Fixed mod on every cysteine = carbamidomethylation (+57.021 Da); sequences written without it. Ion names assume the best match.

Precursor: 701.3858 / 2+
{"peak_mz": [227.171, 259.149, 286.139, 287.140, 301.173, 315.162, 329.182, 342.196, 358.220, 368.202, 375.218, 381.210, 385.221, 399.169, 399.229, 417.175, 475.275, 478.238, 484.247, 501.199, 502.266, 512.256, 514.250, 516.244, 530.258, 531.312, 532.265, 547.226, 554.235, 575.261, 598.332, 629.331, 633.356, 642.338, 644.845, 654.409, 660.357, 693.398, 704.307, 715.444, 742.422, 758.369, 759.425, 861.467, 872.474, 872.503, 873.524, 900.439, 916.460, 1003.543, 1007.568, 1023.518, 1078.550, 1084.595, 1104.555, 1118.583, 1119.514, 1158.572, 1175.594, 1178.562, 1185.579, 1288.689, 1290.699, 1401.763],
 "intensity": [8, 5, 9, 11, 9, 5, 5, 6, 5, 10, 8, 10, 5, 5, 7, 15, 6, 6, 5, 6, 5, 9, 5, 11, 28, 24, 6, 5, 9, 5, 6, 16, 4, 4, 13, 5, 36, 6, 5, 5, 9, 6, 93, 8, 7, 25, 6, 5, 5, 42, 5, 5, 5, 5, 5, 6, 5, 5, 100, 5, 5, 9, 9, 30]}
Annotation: {"y3": 375.218, "y5": 531.312, "y6": 660.357, "y7": 759.425, "y8": 872.503, "y9": 1003.543, "y10": 1118.583, "y11": 1175.594, "y12": 1288.689, "y12^2": 644.845, "b2": 227.171, "b4": 399.229, "b5": 530.258, "b7": 742.422, "y6-H2O": 642.338, "y11-NH3": 1158.572, "b4-H2O": 381.210, "b5-H2O": 512.256, "a5": 502.266, "precursor": 1401.763, "internal LGD": 286.139}
Hits: {"ILGDMLVEGVVEK": "confident"}
Chemical formula: C62H108N14O20S
Calculated mass: 1400.7585 Da
Error: -1.0 ppm
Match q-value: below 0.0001
From protein: Parvulin-like PPIase (CCNA_03163, A0A0H3CAX1)
Location: 117-129
Order taken from the database: G9-V10, V11-K13

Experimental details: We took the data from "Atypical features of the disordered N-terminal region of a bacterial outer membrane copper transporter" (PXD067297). Organism(s): Caulobacter vibrioides NA1000. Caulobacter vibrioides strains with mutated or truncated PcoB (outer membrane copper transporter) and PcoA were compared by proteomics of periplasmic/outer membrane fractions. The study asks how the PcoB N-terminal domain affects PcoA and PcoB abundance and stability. Digested with trypsin. The experiment used timsTOF Pro as its mass spectrometer.